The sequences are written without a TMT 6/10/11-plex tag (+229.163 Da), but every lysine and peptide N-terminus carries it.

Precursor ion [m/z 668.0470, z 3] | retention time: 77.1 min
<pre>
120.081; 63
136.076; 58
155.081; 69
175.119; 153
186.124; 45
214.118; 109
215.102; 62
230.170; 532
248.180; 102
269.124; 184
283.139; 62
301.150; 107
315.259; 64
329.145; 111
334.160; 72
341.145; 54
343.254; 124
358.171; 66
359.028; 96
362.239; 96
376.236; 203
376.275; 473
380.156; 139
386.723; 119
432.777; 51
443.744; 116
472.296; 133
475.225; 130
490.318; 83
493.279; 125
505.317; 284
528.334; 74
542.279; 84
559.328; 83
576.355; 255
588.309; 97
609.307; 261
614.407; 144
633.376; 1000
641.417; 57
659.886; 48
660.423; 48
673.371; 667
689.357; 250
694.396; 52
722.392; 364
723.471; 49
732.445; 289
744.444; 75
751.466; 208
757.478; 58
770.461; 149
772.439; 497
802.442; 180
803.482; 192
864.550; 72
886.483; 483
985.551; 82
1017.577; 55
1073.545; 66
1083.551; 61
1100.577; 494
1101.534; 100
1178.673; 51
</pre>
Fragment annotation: 376.275 [y1] | 505.317 [y2] | 576.355 [y3] | 633.376 [y4] | 732.445 [y5] | 803.482 [y6] | 1017.577 [y8] | 343.254 [b1] | 472.296 [b2] | 559.328 [b3] | 673.371 [b4] | 772.439 [b5] | 886.483 [b6] | 985.551 [b7] | 1100.577 [b8] | 1083.551 [b8-NH3] | 315.259 [a1] | 744.444 [a5] | 186.124 [int NV-CO] | 214.118 [int NV] | 215.102 [int VD] | 283.139 [int SNV-H2O] | 301.150 [int SNV] | 329.145 [int NVD] | 230.170 [cleaved tag]
Interpretation: IESNVNVDVAVGAEK - firm
Modifications: only the fixed ones
Precursor error: +2.2 ppm
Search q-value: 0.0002
Organism: Drosophila melanogaster
Precursor neutral mass: 2001.119 Da

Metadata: Source organism: Drosophila melanogaster. Conditions of this sample: run type: fraction series; strain: w1118; material: thorax (skeletal muscle), male; mixed conditions: age 1 week and 8 weeks; fraction: 10. The digest was prepared with trypsin. Peptides were fragmented with HCD and the spectra were recorded on Orbitrap Fusion.